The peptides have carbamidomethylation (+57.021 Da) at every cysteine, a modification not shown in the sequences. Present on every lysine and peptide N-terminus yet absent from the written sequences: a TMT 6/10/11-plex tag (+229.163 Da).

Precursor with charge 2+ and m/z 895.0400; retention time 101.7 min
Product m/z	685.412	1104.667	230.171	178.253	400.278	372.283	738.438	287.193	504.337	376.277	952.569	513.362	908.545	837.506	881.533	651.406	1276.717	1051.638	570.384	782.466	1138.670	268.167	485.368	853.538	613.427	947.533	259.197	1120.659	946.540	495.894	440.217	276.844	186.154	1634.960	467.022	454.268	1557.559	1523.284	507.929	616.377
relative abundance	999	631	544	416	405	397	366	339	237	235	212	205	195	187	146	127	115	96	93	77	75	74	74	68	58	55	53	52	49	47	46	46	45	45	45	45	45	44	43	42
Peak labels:
230.171 → tag ion
259.197 → a1
268.167 → PVA internal
287.193 → b1
372.283 → a2
376.277 → y1
400.278 → b2
454.268 → PVAVS internal
485.368 → a3
504.337 → y2
513.362 → b3
570.384 → b4
651.406 → y3
685.412 → b5
738.438 → y4
782.466 → b6
837.506 → y5
853.538 → a7
881.533 → b7
908.545 → y6
952.569 → b8
1051.638 → b9
1104.667 → y8
1120.659 → b10-H2O
1138.670 → b10
1276.717 → y10
Match: GIIGDPVAVSFQK, 0.99
Mass error: +5.8 ppm | Source protein: AAA+ ATPase domain-containing protein (Dhaf_3284, B8G2F2) | Residues: 21-33 | Precursor neutral mass: 1788.065 Da | Order not shown by the fragments: none

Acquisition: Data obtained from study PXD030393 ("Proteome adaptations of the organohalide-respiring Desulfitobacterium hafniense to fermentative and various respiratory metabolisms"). Species: Desulfitobacterium hafniense DCB-2. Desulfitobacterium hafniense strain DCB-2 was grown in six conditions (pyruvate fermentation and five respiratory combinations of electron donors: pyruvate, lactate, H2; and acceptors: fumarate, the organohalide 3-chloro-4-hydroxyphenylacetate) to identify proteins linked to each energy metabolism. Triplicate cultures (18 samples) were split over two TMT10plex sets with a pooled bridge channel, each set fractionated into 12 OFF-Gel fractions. Experimental condition: strain: DCB-2; material: cells; extract: OFF-Gel peptide fraction; fraction: 06. Protease for the digest: trypsin. Fragment spectra were generated by HCD and measured on Orbitrap Fusion Lumos.